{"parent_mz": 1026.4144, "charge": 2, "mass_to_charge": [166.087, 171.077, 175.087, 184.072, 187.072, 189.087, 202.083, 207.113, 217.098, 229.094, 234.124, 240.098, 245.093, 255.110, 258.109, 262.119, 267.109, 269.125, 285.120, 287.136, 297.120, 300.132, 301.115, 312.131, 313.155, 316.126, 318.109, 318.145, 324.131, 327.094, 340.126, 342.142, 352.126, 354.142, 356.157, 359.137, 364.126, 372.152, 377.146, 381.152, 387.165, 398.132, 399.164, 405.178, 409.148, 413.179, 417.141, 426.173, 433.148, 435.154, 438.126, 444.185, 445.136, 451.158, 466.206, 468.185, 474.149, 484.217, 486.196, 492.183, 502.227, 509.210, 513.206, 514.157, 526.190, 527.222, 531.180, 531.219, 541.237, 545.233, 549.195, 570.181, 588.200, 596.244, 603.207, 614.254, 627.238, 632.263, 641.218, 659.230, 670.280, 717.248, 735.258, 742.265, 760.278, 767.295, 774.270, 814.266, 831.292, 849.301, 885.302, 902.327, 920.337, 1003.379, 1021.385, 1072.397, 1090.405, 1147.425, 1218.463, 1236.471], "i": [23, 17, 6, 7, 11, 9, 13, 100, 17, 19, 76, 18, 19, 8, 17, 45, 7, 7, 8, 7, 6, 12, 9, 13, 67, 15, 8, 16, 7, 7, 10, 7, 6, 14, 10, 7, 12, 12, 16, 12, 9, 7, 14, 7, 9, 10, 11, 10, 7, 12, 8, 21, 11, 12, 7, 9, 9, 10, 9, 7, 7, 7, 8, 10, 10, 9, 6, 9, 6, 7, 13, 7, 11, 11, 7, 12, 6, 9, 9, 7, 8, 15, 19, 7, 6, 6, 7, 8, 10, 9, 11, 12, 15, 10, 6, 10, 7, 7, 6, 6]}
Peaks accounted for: 166.087: y1 | 229.094: int. GGN | 234.124: a2 | 245.093: b2-NH3 | 262.119: b2 | 287.136: int. GGAT | 300.132: int. AGGN | 301.115: int. GEGG | 313.155: y2 | 316.126: int. GGNS | 359.137: b3-H2O | 377.146: b3 | 417.141: b4-NH3 | 435.154: int. FDGD | 531.180: b5-H2O | 549.195: b5 | 588.200: b6-H2O | 717.248: b7-H2O | 735.258: b7 | 774.270: b8-H2O | 831.292: b9-H2O | 849.301: b9 | 902.327: b10-H2O | 920.337: b10 | 1003.379: b11-H2O | 1021.385: b11 | 1090.405: b12-H2O | 1147.425: b13-H2O | 1218.463: b14-H2O | 1236.471: b14
Putative peptide: NFDGDGEGGATSGAGGNSTSFF
Match probability: 90%
Monoisotopic mass: 2050.8141 Da; Intensity explained: 40%; Bond coverage: 10 of 21; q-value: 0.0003; Protein match: Synaptonemal complex protein 4 (syp-4, Q9N5K3); Species: Caenorhabditis elegans; Observed mass: 2050.814 Da; Stretches of unproven order: N1-F2, G4-D5, G6-E7, S12-A14, G15-S20

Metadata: Species sampled: Caenorhabditis elegans. Recorded for this sample: strain: syp-4::ha(ie29); gfp::cosa-1(meIs8); genotype: HA-tagged SYP-4, GFP-tagged COSA-1; material: meiotic nuclei from germline; time: young adult (48 hours after L1); medium: peptone-enriched nematode growth medium with E. coli OP50; treatment: bait: anti-HA antibody (SYP-4::HA); extract: anti-HA immunoprecipitation, in-gel digestion. Enzyme used for proteolysis: chymotrypsin.